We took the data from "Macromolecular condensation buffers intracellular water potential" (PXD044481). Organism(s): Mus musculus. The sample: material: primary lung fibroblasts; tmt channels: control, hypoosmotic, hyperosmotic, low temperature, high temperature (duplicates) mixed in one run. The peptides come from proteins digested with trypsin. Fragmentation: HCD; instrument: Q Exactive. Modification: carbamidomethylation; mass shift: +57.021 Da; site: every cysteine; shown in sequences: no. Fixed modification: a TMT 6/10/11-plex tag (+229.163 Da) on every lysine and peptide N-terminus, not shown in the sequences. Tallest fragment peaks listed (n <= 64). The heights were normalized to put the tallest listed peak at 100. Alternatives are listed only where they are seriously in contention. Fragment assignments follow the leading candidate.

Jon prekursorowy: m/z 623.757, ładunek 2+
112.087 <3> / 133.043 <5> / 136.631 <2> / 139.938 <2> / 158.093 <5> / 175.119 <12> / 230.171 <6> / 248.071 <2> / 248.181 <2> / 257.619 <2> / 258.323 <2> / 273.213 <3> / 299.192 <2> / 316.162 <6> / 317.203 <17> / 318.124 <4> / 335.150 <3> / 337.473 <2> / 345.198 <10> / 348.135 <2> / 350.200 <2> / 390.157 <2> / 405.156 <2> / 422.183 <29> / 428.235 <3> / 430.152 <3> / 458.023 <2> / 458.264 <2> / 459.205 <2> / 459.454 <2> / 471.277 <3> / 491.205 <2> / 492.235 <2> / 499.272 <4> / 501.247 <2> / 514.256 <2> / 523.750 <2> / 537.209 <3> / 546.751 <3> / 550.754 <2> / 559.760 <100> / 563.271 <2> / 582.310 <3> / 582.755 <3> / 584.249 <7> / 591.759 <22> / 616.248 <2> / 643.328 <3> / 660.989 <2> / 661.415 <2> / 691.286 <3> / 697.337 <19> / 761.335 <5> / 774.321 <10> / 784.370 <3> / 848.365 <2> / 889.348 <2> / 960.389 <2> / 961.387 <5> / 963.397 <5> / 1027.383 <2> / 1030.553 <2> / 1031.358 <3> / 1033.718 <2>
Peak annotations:
| m/z | ion |
|---|---|
| 422.183 | y3+ |
| 591.759 | precursor-CH4SO++ |
| 317.203 | a1+ |
| 175.119 | y1+ |
| 345.198 | b1+ |
| 230.171 | cleaved tag |
| 133.043 | C(cam) immonium |
| 761.335 | b5-CH4SO+ |
| 158.093 | y1-NH3+ |
| 318.124 | y2-NH3+ |
| 499.272 | b3-CH4SO+ |
| 691.286 | y6-CH4SO+ |
| 537.209 | y4+ |
| 112.087 | R-NH3 immonium |
| 335.150 | y2+ |
| 428.235 | b2-CH4SO+ |
| 563.271 | b3+ |
| 405.156 | y3-NH3+ |
| 848.365 | b6-CH4SO+ |
| 492.235 | b2+ |
Plausible peptides: {"DM(+15.99)AM(+15.99)DSCR": "confident"}
Mods: oxidation on M2 and oxidation on M4
Theoretical neutral mass: 1245.4991 Da
Explained intensity: 37%
Backbone bonds with an ion: 7 of 7
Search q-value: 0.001
Protein: Multifunctional procollagen lysine hydroxylase and glycosyltransferase LH3 (Plod3, Q9R0E1)
Location: 376-383
Protein's organism: Mus musculus
Measured neutral mass: 1245.499 Da
Residues whose order the peaks leave open: none